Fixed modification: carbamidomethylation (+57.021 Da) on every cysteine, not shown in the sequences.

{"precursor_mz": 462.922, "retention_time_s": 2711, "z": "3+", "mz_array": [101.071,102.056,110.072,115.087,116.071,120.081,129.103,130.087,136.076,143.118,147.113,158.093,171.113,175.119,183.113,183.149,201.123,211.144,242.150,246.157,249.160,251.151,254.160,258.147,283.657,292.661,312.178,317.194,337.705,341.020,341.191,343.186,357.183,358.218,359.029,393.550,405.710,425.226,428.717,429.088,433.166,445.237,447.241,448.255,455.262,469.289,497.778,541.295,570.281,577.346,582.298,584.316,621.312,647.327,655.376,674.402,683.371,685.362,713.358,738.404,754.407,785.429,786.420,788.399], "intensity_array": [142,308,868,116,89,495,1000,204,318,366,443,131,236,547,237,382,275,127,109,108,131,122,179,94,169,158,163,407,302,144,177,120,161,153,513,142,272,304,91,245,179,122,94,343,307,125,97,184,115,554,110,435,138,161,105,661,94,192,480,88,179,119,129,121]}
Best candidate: RPSKDEPLFAAR (prob. 0.99)
Modified residues: none
Theoretical neutral mass: 1385.7415 Da
Source protein: Inositol 1,4,5-trisphosphate-gated calcium channel ITPR2 (ITPR2, Q14571)
Residues: 2506-2517
Protein's organism: Homo sapiens
Measured neutral mass: 1385.744 Da
Fragment annotation: 175.119 -> y1, 246.157 -> y2, 317.194 -> y3, 577.346 -> y5, 674.402 -> y6, 337.705 -> y6²⁺, 254.160 -> b2, 341.191 -> b3, 469.289 -> b4, 584.316 -> b5, 292.661 -> b5²⁺, 713.358 -> b6, 357.183 -> b6²⁺, 405.710 -> b7²⁺, 158.093 -> y1-NH3, 447.241 -> y4-NH3, 785.429 -> y7-H2O, 786.420 -> y7-NH3, 283.657 -> b5-H2O²⁺, 685.362 -> a6, 102.056 -> imm. E, 120.081 -> imm. F

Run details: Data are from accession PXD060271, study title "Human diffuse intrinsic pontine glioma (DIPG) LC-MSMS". Taxon: Homo sapiens. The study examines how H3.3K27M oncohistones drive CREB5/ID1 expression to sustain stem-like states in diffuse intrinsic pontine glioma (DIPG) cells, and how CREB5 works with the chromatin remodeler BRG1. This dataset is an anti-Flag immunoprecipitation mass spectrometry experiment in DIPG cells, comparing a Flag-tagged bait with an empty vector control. The protease used was trypsin. Setup: Q Exactive HF, HCD.